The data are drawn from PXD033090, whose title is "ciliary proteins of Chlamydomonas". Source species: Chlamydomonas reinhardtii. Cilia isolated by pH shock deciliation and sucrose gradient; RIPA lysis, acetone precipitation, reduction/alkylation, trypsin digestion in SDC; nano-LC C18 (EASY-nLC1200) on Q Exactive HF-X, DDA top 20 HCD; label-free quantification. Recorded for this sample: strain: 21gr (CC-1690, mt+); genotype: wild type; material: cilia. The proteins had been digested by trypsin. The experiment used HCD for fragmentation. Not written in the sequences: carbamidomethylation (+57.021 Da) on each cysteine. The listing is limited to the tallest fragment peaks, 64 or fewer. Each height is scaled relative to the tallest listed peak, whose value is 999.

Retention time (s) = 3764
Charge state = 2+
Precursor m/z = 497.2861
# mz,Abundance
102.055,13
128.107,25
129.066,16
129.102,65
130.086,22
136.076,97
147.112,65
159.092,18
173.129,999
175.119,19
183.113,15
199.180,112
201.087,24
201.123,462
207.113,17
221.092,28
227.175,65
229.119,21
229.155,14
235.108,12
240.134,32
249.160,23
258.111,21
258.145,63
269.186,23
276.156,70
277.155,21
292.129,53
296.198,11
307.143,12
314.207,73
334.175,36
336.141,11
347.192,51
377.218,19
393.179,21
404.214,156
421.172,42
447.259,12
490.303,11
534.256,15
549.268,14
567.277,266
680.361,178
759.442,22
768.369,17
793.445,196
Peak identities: 147.112 y1 +K, 276.156 y2 +E, 347.192 y3 +A, 404.214 y4 +G, 567.277 y5 +Y, 680.361 y6 +L, 793.445 y7 +L, 201.123 b2 +SL, 314.207 b3 +L, 129.102 y1-H2O, 130.086 y1-NH3, 258.145 y2-H2O, 549.268 y5-H2O, 183.113 b2-H2O, 296.198 b3-H2O, 173.129 a2, 129.066 internal-GA, 199.180 internal-LL-CO, 201.087 internal-AE, 221.092 internal-YG, 227.175 internal-LL, 249.160 internal-LY-CO, 258.111 internal-GAE, 277.155 internal-LY, 292.129 internal-YGA, 334.175 internal-LYG, 421.172 internal-YGAE, 447.259 internal-LLYG, 102.055 Imm-E, 136.076 Imm-Y
Candidates: {"SLLLYGAEK": "99%"}
PTMs: none
Mass error: +3.4 ppm
Explained intensity: 91%
Backbone bonds with an ion: 7 of 8
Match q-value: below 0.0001